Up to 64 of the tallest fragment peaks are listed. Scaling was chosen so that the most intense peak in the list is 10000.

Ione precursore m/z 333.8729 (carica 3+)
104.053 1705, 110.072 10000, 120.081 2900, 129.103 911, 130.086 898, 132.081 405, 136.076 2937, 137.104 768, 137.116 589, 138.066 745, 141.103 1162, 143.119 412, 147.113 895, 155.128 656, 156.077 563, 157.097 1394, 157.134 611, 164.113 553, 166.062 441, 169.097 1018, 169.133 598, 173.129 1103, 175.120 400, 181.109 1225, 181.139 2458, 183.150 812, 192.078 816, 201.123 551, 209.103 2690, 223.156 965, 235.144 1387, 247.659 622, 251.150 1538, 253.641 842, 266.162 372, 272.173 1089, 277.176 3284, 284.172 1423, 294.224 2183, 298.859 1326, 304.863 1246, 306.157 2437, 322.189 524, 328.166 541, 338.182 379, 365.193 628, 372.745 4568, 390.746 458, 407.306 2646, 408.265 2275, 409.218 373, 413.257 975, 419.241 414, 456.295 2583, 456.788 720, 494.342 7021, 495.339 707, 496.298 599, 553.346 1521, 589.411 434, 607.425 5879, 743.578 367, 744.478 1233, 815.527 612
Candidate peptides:
1. SPAHLSLIR(+6.02): near certain, 99%
Modified residues: a heavy SILAC label on R9 | Chemical formula: C38[13C]6H76N14O12 | Precursor error: +0.0 ppm | Intensity explained: 62% | Backbone bonds with an ion: 8 of 8 | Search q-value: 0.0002 | Source protein: Signal recognition particle subunit SRP72 (SRP72, O76094) | Protein's organism: Homo sapiens | Order not fixed by the main ion series: none
Annotated peaks: 181.139 y1 | 294.224 y2 | 407.306 y3 | 494.342 y4 | 607.425 y5 | 744.478 y6 | 372.745 y6^2 | 815.527 y7 | 408.265 y7^2 | 456.788 y8^2 | 304.863 y8^3 | 253.641 b5^2 | 164.113 y1-17 | 589.411 y5-18 | 157.097 a2 | 141.103 internal PA-28 | 169.097 internal PA | 173.129 internal LS-28 | 181.109 internal AH-28 | 201.123 internal LS | 209.103 internal AH | 223.156 internal HL-28 | 251.150 internal HL | 306.157 internal PAH | 322.189 internal AHL | 338.182 internal HLS | 409.218 internal AHLS | 419.241 internal PAHL | 110.072 imm H

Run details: The biological source of the sample is Homo sapiens. Conditions of this sample: strain: SNU-1; material: cells; health: stomach cancer; fraction: fraction 7. The protease used was trypsin. Fragmentation: HCD; instrument: Q Exactive.